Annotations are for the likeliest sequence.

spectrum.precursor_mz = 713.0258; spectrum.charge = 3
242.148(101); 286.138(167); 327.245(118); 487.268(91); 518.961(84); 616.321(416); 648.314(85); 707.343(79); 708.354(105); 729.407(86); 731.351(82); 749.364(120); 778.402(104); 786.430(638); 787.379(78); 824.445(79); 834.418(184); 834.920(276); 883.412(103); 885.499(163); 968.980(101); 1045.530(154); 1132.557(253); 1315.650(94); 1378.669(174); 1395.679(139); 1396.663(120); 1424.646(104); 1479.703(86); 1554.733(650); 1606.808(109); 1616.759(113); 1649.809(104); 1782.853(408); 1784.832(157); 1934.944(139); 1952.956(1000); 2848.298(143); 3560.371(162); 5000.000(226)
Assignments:
mz,ion
616.321,y(5)
729.407,y(6) +I
786.430,y(7) +G
885.499,y(8) +V
1045.530,y(9) +C(+57.02)
1132.557,y(10) +S
648.314,y(11) 2+ +Y
1396.663,y(12) +T
749.364,y(13) 2+ +T
1554.733,y(14) +G
834.418,y(15) 2+ +L
1782.853,y(16) +D
1952.956,y(18) +GI
242.148,b(3) +AIG
1378.669,y(12)-H2O
1479.703,y(13)-H2O
1649.809,y(15)-H2O
883.412,y(16)-NH3 2+
1934.944,y(18)-H2O
824.445,b(9)-H2O
286.138,internal-GID
834.920,y(15) 2+ isotope
Best match: AIGIDLGTTYSC(+57.02)VGIFQHGK
ID confidence: 0.90
Explained intensity: 73%; Bond coverage: 14 of 19; Stretches of unproven order: A1-I2, F16-K20

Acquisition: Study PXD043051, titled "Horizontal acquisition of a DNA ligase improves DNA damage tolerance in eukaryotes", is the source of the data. Organism(s): Adineta vaga. Sample details: material: whole animal soluble protein extract. Proteolysis was carried out with trypsin. Which instrument? timsTOF Pro.